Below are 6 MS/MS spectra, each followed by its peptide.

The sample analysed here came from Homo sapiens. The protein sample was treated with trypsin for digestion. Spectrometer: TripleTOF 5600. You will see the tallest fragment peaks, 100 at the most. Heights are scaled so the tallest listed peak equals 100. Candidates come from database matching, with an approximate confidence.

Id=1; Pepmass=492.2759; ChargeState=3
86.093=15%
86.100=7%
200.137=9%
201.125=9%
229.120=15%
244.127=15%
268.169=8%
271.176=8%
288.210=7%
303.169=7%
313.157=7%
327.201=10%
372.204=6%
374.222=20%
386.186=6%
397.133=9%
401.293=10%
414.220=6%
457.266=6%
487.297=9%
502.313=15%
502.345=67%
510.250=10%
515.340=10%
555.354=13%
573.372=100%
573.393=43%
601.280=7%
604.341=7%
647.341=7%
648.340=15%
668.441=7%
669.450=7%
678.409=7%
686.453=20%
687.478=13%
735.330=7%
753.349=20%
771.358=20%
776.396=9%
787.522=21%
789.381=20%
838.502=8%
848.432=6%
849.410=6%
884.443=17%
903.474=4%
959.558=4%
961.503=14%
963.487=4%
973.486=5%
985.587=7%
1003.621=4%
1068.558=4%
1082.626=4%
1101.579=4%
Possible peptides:
1. SGVLDESTIATILR (high, 90%)
Precursor mass error: +1.4 ppm
Species: Homo sapiens
Precursor neutral mass: 1473.806 Da
Peaks accounted for: y3 = 401.293 | y5 = 573.372 | y6 = 686.453 | b3 = 244.127 | b6 = 601.280 | b10 = 973.486 | y2-NH3 = 271.176 | y5-H2O = 555.354 | y6-H2O = 668.441 | y9-H2O = 985.587 | y10-NH3 = 1101.579 | b8-H2O = 771.358 | b9-H2O = 884.443

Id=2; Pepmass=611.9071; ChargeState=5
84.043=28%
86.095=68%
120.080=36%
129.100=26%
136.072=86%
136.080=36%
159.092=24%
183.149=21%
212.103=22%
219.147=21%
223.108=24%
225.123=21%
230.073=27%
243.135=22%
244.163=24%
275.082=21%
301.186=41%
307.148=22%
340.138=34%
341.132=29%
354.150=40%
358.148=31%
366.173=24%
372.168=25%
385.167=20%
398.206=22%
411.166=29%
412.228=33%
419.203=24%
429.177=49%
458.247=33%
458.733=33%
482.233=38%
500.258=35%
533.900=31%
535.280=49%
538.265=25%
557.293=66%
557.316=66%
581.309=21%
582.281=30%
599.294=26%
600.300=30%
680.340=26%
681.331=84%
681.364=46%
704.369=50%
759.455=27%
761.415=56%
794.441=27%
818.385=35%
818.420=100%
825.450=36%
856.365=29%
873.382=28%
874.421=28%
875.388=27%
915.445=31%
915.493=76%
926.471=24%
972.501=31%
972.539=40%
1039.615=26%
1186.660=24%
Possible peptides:
1. ELEQVC[+57.0215]NPIISGLYQGAGGPGPGGFGAQGPK (high, 90%)
Precursor mass error: +4.0 ppm
Species: Homo sapiens
Precursor neutral mass: 3054.499 Da
Peaks accounted for: y2 = 244.163 | y3 = 301.186 | y6 = 557.293 | y7 = 704.369 | y9 = 818.420 | y11 = 972.501 | y12 2+ = 535.280 | b2 = 243.135 | b5 = 599.294 | b7 = 873.382 | b2-H2O = 225.123 | b4-H2O = 482.233 | b5-NH3 = 582.281 | b7-NH3 = 856.365 | int(GGP) = 212.103 | imm. E-H2O = 84.043 | imm. L/I = 86.095 | imm. F = 120.080

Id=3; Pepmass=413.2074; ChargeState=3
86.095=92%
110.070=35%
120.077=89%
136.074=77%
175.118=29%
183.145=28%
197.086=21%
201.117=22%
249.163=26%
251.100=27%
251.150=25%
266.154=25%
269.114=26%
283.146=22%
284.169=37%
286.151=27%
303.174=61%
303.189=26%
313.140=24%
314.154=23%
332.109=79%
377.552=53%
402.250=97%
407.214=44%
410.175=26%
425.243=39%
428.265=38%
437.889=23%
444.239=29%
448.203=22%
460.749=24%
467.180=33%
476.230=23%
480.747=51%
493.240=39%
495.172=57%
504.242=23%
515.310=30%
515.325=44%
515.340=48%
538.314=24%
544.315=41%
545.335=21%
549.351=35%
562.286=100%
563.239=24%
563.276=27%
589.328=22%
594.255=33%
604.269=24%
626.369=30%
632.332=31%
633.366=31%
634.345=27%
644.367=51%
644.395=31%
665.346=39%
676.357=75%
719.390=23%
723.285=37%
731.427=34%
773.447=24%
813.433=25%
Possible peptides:
1. SEDYVELVQR (very high, 99%)
Precursor mass error: +1.4 ppm
Species: Homo sapiens
Precursor neutral mass: 1236.600 Da
Peaks accounted for: y1 = 175.118 | y2 = 303.174 | y3 = 402.250 | y4 = 515.325 | y5 = 644.367 | b3 = 332.109 | b4 = 495.172 | b6 = 723.285 | y2-NH3 = 286.151 | y5-H2O = 626.369 | imm. L/I = 86.095 | imm. Y = 136.074

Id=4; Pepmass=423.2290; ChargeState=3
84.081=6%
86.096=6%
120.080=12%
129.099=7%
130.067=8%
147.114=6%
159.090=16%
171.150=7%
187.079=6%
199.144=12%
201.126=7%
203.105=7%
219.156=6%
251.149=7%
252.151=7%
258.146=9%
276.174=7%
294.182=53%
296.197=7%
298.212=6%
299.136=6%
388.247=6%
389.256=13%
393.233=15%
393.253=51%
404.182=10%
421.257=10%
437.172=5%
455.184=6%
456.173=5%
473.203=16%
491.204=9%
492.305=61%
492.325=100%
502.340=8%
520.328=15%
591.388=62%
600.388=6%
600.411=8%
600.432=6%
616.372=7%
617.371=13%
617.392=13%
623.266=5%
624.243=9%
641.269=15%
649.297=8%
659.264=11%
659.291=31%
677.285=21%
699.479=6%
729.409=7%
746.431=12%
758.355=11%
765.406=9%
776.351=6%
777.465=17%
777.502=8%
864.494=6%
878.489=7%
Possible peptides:
1. TTNSSWVVVFK (very high, 99%)
Precursor mass error: +3.4 ppm
Species: Homo sapiens
Precursor neutral mass: 1266.665 Da
Peaks accounted for: y1 = 147.114 | y2 = 294.182 | y3 = 393.253 | y4 = 492.325 | y5 = 591.388 | y5 2+ = 296.197 | y6 = 777.465 | y7 = 864.494 | b2 = 203.105 | b4 = 404.182 | b5 = 491.204 | b6 = 677.285 | b7 = 776.351 | y2-H2O = 276.174 | b3-H2O = 299.136 | b5-H2O = 473.203 | b6-H2O = 659.291 | b7-H2O = 758.355 | a6 = 649.297 | int(VV-CO) = 171.150 | int(VV) = 199.144 | int(VVV) = 298.212 | imm. K-NH3 = 84.081 | imm. F = 120.080 | imm. W = 159.090

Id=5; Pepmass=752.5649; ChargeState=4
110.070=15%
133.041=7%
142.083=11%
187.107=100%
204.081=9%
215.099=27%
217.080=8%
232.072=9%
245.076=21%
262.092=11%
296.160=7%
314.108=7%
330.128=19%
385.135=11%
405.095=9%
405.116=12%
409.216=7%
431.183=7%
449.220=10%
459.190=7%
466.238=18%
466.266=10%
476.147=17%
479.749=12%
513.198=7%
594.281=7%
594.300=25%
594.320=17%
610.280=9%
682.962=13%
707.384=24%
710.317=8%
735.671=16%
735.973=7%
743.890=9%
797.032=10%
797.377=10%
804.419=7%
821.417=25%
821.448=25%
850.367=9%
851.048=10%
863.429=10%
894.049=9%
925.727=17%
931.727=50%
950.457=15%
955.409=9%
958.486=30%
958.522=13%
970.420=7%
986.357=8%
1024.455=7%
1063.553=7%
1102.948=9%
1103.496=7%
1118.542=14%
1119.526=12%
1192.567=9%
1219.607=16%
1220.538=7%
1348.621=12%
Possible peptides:
1. DVDEC[+57.0215]ALGTHNC[+57.0215]SEAETC[+57.0215]HNIQGSFR (very high, 99%)
Precursor mass error: +0.5 ppm
Species: Homo sapiens
Precursor neutral mass: 3006.230 Da
Peaks accounted for: y3 = 409.216 | y4 = 466.238 | y5 = 594.300 | y6 = 707.384 | y7 = 821.417 | y8 = 958.486 | y8 2+ = 479.749 | y10 2+ = 610.280 | y11 = 1348.621 | y12 2+ = 710.317 | y16 2+ = 955.409 | y17 3+ = 682.962 | y19 2+ = 1102.948 | y21 3+ = 797.032 | y22 3+ = 850.367 | y24 3+ = 931.727 | b2 = 215.099 | b3 = 330.128 | y4-NH3 = 449.220 | a2 = 187.107 | int(SE) = 217.080 | int(DE) = 245.076 | int(DEC[+57.0215]A) = 476.147 | imm. H = 110.070 | imm. C(cam) = 133.041

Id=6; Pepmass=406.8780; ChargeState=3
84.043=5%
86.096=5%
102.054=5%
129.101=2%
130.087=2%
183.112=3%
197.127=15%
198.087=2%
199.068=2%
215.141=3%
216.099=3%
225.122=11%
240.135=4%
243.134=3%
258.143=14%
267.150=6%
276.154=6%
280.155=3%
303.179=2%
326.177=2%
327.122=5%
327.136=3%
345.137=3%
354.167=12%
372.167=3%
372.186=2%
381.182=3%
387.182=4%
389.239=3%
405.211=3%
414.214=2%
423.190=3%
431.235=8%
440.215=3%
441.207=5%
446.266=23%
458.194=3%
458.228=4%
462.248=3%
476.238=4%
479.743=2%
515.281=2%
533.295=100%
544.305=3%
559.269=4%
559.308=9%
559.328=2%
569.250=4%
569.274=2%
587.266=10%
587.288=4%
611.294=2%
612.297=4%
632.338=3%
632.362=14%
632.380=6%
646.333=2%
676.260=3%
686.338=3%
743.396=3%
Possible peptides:
1. ELESQVSGLEK (very high, 99%)
Precursor mass error: -1.5 ppm
Species: Homo sapiens
Precursor neutral mass: 1217.612 Da
Peaks accounted for: y2 = 276.154 | y3 = 389.239 | y4 = 446.266 | y5 = 533.295 | y5 2+ = 267.150 | y6 = 632.362 | b2 = 243.134 | b5 = 587.266 | b6 = 686.338 | y1-H2O = 129.101 | y1-NH3 = 130.087 | y2-H2O = 258.143 | y5-H2O = 515.281 | y7-NH3 = 743.396 | y9-H2O 2+ = 479.743 | b2-H2O = 225.122 | b3-H2O = 354.167 | b5-H2O = 569.250 | a1 = 102.054 | a2 = 215.141 | a5 = 559.269 | int(SQ-H2O) = 198.087 | int(SQ) = 216.099 | int(QVSG) = 372.186 | int(LESQ) = 458.228 | imm. E-H2O = 84.043 | imm. L/I = 86.096